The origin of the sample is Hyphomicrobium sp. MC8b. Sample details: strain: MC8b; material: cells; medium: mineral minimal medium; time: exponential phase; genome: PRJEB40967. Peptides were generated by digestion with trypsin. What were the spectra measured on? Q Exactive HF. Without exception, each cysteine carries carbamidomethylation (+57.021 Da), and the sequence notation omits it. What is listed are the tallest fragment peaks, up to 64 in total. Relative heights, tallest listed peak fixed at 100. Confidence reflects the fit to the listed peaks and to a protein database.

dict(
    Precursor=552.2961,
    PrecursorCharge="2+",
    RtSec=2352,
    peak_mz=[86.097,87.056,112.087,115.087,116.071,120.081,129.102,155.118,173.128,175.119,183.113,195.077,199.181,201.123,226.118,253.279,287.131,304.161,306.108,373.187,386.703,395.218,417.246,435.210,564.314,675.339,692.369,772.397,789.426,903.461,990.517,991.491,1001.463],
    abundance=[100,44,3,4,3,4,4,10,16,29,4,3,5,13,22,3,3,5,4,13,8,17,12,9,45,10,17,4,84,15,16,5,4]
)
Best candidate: LSNPQFIER
Reliability: 0.99
Other candidates: -
PTMs: none
Elemental formula: C49H78N14O15
Monoisotopic mass: 1102.5771 Da
Precursor mass error: +0.5 ppm
Matched intensity: 85%
Source protein: Valine--tRNA ligase (valS, A0A1I7NEK1)
Protein positions: 880-888
Precursor neutral mass: 1102.578 Da
Order not shown by the fragments: L1-S2
Labelled peaks: imm(L/I) 86.097, imm(N) 87.056, imm(R-NH3) 112.087, imm(F) 120.081, a2 173.128, y1 175.119, b2-H2O 183.113, b2 201.123, int(PQ) 226.118, y2-NH3 287.131, y2 304.161, int(PQF) 373.187, y6-NH3++ 386.703, y6++ 395.218, y3 417.246, y4 564.314, y5 692.369, y6-NH3 772.397, y6 789.426, y7 903.461